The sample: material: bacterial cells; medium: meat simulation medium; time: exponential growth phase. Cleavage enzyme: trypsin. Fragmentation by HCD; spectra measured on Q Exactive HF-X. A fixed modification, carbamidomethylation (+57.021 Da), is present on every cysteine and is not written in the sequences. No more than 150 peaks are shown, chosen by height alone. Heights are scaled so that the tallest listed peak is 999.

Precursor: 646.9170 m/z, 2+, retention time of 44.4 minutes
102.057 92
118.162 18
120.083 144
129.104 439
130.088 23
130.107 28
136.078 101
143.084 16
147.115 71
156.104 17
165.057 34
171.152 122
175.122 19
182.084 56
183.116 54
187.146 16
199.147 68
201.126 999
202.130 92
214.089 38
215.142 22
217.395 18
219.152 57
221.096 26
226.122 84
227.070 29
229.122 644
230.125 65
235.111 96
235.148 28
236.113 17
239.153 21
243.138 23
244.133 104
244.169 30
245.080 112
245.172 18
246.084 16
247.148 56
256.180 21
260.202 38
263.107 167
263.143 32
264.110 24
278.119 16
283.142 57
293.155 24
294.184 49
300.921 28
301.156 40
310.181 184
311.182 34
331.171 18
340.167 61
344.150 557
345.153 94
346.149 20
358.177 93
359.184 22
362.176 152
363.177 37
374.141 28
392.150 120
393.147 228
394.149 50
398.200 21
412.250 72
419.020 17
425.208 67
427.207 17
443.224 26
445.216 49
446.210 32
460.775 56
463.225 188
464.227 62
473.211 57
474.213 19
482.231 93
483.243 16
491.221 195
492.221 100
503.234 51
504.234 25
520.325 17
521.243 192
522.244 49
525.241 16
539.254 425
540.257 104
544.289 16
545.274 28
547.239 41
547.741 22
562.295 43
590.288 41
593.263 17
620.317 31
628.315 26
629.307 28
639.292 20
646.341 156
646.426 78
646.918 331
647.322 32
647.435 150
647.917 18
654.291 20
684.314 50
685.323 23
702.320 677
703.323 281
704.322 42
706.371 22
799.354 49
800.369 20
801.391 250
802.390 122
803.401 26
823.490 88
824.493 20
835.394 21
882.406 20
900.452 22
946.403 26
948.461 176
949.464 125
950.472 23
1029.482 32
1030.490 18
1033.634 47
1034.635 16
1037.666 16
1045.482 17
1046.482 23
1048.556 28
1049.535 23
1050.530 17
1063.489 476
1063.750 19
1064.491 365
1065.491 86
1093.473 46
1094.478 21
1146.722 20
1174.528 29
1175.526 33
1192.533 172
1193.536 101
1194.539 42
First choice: VRPGSIVNPLIK
Est. probability: 90%
Calculated mass: 1291.7976 Da; Explained intensity: 10%; Protein match: Flotillin-like protein FloA (yqfA, A0A1D2LVS8); Residues: 57-68; Protein's organism: Brochothrix thermosphacta; Measured neutral mass: 1291.819 Da; Order not fixed by the main ion series: V1-R2, P3-N8
Assignments:
mz,ion
129.104,y1-H2O
130.088,y1-NH3
130.107,y1-H2O 13C
147.115,y1
239.153,b2-NH3
256.180,b2
260.202,y2
412.250,b8++
460.775,b9++
646.918,precursor++
823.490,b8
824.493,b8 13C
1033.634,b10
1034.635,b10 13C
1037.666,y10
1146.722,b11
Probable co-eluting peptide: VEDFVYGGDKY [z=2] - y1 182.084, b2 229.122, y2 310.181, b3 344.150, y3 425.208, y4 482.231, b4 491.221, y5 539.254, b5 590.288, y6 702.320, y7 801.391, y8 948.461, y9 1063.489, y10 1192.533